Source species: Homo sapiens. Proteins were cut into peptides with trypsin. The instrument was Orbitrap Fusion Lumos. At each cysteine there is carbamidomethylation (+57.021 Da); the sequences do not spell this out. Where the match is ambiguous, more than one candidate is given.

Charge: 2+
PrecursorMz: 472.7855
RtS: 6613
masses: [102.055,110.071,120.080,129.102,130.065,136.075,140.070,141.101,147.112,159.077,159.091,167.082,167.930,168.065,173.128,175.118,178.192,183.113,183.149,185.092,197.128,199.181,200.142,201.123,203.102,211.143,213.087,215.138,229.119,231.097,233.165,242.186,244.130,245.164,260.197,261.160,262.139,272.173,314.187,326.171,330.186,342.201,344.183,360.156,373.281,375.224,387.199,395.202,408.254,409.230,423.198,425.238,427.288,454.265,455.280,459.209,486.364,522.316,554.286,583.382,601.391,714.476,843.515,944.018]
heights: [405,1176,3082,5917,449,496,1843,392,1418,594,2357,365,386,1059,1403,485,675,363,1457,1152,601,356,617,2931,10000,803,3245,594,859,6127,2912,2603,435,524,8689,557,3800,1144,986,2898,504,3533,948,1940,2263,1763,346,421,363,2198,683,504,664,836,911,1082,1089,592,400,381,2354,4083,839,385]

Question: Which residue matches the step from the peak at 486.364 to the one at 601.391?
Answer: Spacing 115.027 -> aspartate (D), residue mass 115.027.

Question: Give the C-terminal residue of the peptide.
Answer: The residue is leucine or isoleucine (L/I).

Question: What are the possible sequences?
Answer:
1) TELDILKL | firm

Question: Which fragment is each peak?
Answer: 260.20 y2, 373.28 y3, 486.36 y4, 601.39 y5, 714.48 y6, 843.52 y7, 231.10 b2, 344.18 b3, 459.21 b4, 242.19 y2-H2O, 583.38 y5-H2O, 213.09 b2-H2O, 326.17 b3-H2O, 554.29 b5-H2O, 203.10 a2, 201.12 internal LD-CO, 229.12 internal LD, 342.20 internal LDI, 102.06 immonium E

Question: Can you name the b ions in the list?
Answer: b2, b3 and b4.

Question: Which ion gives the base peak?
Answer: mz=203.102; ion=a2; description=the first 2 residues (TE), charge 1+, minus CO

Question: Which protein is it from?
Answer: Lysophospholipase-like protein 1 (LYPLAL1, Q5VWZ2), residues 216 to 223.

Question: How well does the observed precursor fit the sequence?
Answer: By calculation the m/z is 472.7868, which means an error of -2.7 ppm.